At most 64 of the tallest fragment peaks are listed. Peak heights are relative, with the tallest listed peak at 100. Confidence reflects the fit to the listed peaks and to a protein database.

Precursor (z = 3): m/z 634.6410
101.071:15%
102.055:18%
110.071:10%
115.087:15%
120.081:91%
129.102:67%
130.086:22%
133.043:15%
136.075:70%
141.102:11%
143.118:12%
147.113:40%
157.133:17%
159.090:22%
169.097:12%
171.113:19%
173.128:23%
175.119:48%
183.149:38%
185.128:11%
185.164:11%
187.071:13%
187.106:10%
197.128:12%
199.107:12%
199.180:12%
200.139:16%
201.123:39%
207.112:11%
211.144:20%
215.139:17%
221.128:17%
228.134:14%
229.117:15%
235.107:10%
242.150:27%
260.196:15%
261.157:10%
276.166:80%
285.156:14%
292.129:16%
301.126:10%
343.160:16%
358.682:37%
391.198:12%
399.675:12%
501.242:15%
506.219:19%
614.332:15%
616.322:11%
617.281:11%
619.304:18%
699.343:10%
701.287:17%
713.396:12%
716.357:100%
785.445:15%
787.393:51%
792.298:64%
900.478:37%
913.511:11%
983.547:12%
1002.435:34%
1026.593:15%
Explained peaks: 175.119 -> y1, 276.166 -> y2, 506.219 -> y4, 619.304 -> y5, 716.357 -> y6, 358.682 -> y6++, 787.393 -> y7, 900.478 -> y8, 792.298 -> b6, 1002.435 -> b8, 211.144 -> b2-NH3, 133.043 -> immonium C(cam)
Matches:
1. KVC[Carbamidomethyl]Q[Deamidated]DC[Carbamidomethyl]PLLAPLN[Deamidated]DTR: 0.95
Mods: carbamidomethylation on C3, deamidation on Q4, carbamidomethylation on C6 and deamidation on N13; Chemical formula: C79H132N22O28S2; Calculated mass: 1900.9023 Da; Precursor error: -0.6 ppm; Explained intensity: 34%; Cleavages seen: 8 of 15; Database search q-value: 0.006; From protein: Alpha-2-HS-glycoprotein (AHSG, P02765); Measured neutral mass: 1900.901 Da; Order not fixed by the main ion series: K1-C6, P7-L8, N13-D14

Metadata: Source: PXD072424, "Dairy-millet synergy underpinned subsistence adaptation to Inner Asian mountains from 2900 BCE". The sample comes from Homo sapiens. Digestion was done with trypsin. Instrument = Q Exactive HF.